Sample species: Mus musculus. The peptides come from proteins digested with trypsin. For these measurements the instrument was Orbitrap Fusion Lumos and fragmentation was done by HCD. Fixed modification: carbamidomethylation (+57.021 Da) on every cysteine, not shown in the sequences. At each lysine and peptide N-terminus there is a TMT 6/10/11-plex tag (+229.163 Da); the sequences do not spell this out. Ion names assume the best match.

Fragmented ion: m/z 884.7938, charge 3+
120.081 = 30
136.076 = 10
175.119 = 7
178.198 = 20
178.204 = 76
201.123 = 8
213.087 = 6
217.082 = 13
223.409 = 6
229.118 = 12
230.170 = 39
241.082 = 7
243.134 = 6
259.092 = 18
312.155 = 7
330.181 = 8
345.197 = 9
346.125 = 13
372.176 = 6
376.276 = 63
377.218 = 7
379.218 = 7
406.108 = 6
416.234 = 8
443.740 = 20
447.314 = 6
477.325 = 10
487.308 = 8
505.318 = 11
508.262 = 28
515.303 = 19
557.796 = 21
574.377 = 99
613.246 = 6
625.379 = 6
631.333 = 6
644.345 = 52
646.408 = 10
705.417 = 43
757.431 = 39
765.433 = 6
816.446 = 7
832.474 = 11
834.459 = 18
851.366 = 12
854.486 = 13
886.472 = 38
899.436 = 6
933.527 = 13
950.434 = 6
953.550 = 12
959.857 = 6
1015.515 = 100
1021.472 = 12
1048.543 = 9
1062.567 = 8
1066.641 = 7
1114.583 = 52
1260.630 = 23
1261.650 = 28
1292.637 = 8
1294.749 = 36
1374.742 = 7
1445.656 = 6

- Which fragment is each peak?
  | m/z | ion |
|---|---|
| 376.276 | y1+ |
| 477.325 | y2+ |
| 574.377 | y3+ |
| 705.417 | y4+ |
| 834.459 | y5+ |
| 933.527 | y6+ |
| 1062.567 | y7+ |
| 345.197 | b1+ |
| 416.234 | b2+ |
| 515.303 | b3+ |
| 644.345 | b4+ |
| 757.431 | b5+ |
| 886.472 | b6+ |
| 1015.515 | b7+ |
| 1114.583 | b8+ |
| 1261.650 | b9+ |
| 1374.742 | b10+ |
| 816.446 | y5-H2O+ |
| 1260.630 | y9-H2O+ |
| 487.308 | a3+ |
| 201.123 | int. IS |
| 217.082 | int. SE |
| 229.118 | int. VE |
| 241.082 | int. EE-H2O |
| 243.134 | int. EI |
| 259.092 | int. EE |
| 346.125 | int. SEE |
| 372.176 | int. EIE |
| 120.081 | imm F |
| 230.170 | cleaved tag |

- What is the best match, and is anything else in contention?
  DAVEIEEVFISEEVEMPTK (0.99)

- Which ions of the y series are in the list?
  y1, y2, y3, y4, y5, y6 and y7.

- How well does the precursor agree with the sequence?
  The expected m/z is 884.7959, making the error -2.3 ppm.

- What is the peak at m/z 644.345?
  m/z 644.345 is assigned as b4+, that is, the first 4 residues (DAVE), charge 1+.

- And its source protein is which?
  Melanoma inhibitory activity protein 2 (Mia2, Q91ZV0), residues 94 to 112.